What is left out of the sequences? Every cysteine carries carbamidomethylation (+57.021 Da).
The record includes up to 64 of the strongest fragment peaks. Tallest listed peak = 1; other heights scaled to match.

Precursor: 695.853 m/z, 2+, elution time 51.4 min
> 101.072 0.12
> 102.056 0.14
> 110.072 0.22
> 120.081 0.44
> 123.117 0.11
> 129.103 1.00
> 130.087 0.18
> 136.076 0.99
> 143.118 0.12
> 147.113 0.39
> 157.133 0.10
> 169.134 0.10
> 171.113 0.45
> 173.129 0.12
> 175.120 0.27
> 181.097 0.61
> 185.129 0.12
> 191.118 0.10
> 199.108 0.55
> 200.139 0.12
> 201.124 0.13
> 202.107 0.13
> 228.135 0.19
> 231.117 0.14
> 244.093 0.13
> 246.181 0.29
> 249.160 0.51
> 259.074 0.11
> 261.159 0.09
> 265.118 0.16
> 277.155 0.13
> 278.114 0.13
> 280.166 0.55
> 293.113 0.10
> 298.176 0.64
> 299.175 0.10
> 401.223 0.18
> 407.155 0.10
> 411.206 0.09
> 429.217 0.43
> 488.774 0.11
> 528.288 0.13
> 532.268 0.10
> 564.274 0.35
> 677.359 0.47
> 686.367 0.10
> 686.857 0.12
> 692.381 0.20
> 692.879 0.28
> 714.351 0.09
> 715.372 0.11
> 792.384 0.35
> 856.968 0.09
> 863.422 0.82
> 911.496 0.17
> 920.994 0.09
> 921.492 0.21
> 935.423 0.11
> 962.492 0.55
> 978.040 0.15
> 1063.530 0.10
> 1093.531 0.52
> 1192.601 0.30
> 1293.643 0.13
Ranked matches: {"PTVMVADIGGTSSR": "almost certain, 99%"}
Matched intensity: 50%; Cleavages seen: 9 of 13; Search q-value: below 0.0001; Organism: Ectocarpus siliculosus; Neutral mass: 1389.691 Da; Order taken from the database: G9-S13
Marked peaks: 171.113 [a2]; 173.129 [int TV-CO]; 175.120 [y1]; 181.097 [b2-H2O]; 199.108 [b2]; 201.124 [int TV]; 228.135 [int IGG]; 231.117 [int VM]; 280.166 [b3-H2O]; 298.176 [b3]; 401.223 [a4]; 411.206 [b4-H2O]; 429.217 [b4]; 528.288 [b5]; 564.274 [y6]; 677.359 [y7]; 714.351 [b7]; 792.384 [y8]; 863.422 [y9]; 962.492 [y10]; 1093.531 [y11]; 1192.601 [y12]; 1293.643 [y13]

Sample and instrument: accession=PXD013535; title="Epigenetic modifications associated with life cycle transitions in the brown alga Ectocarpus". organism=Ectocarpus siliculosus. The sample: strain: Ec32; material: histones from isolated nuclei; extract: acid-extracted histones, SDS-PAGE gel band, protease digest. The proteins underwent trypsin digestion. The peptide ions were fragmented by HCD; the mass spectrometer was Q Exactive HF-X.